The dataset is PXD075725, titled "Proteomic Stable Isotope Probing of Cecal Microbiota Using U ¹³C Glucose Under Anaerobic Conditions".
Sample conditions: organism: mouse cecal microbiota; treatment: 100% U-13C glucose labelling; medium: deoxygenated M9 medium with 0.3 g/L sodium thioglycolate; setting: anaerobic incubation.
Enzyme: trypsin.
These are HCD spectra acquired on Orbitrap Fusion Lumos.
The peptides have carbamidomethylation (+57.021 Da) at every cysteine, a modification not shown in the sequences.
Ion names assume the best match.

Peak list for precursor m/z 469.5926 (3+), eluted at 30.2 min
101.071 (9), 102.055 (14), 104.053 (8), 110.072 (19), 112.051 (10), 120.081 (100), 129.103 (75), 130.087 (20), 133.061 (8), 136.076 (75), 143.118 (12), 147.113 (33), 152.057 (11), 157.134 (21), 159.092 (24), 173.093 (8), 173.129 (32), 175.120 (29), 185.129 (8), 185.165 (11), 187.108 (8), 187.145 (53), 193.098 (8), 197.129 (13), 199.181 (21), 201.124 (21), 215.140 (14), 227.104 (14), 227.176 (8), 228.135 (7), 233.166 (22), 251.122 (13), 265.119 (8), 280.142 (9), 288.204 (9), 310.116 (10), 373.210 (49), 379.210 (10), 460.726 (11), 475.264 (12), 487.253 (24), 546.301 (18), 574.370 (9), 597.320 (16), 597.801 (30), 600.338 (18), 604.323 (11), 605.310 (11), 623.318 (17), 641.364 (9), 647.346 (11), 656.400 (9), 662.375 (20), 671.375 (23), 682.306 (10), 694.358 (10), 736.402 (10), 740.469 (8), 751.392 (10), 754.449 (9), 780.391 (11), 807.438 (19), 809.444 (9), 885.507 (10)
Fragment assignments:
y1	147.113
y3	373.210
y3^2	187.108
y4	487.253
y5	600.338
y6	671.375
y8	885.507
y12^2	647.346
b6	623.318
b7	736.402
b8	807.438
y1-H2O	129.103
y1-NH3	130.087
b6-H2O	605.310
a2	143.118
internal GDH	310.116
immonium E	102.055
immonium H	110.072
Sequence: LGDHVTLALNPEK
Est. probability: 99%
Monoisotopic mass: 1405.7565 Da
Mass error: -0.4 ppm
Intensity explained: 32%
Bonds covered: 8 of 12